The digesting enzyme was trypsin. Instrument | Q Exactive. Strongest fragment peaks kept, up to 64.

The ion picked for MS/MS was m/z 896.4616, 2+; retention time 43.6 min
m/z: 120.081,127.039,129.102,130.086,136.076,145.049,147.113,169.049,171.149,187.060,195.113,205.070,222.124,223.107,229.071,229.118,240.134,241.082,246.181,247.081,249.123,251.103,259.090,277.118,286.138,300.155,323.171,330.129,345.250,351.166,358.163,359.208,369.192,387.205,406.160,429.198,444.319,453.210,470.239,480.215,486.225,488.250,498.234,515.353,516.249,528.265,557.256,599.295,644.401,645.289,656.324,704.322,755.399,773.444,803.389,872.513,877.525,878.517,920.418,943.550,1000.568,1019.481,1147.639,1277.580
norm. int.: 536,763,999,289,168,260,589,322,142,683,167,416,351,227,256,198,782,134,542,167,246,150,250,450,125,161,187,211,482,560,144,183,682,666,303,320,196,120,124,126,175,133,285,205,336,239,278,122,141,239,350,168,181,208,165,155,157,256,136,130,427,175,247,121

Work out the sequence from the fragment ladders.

The precursor has m/z 896.4616 and charge 2+, which gives a neutral mass of 1790.909 Da.

y series, C-terminal end first, starting from the mass of water plus a proton (19.018):
y1 147.113: +128.095 = K
y2 246.181: +99.068 = V
y3 345.250: +99.069 = V
y4 444.319: +99.069 = V
y5 515.353: +71.034 = A
y6 644.401: +129.048 = E
y7 773.444: +129.043 = E
y8 872.513: +99.069 = V
y9 943.550: +71.037 = A
y10 1000.568: +57.018 = G
y11 1147.639: +147.071 = F
From the last y ion to the intact peptide (MH+): 644.28 = a gap, left open

b ladder, read from the N-terminal end, beginning with a proton (1.007):
b 240.134: +239.127 = a gap, left open
b 387.205: +147.071 = F
b 516.249: +129.044 = E
b 645.289: +129.040 = E
b 920.418: +275.129 = perhaps F + Q, or K + M(+15.99) (order unknown)
b 1019.481: +99.063 = V
b 1277.580: +258.099 = maybe E + E

Putting the steps together: [gap 239.127]FEEFGAVEEAVVVK. This is not a full sequence.

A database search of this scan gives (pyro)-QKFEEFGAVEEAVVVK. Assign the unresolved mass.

239.127 = (pyro)-QK (calculated 239.127)
Calculated mass 1790.909 Da; observed 1790.909 Da.

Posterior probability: 99%
Explained peaks:
147.113	y1
246.181	y2
345.250	y3
444.319	y4
515.353	y5
644.401	y6
773.444	y7
872.513	y8
943.550	y9
1000.568	y10
1147.639	y11
240.134	b2
387.205	b3
516.249	b4
645.289	b5
920.418	b8
1019.481	b9
1277.580	b11
129.102	y1-H2O
130.086	y1-NH3
222.124	b2-H2O
223.107	b2-NH3
369.192	b3-H2O
498.234	b4-H2O
359.208	a3
488.250	a4
229.118	internal VE
249.123	internal FE-CO
277.118	internal FE
300.155	internal AVE
330.129	internal EEA
358.163	internal VEE
406.160	internal FEE
429.198	internal AVEE
120.081	imm F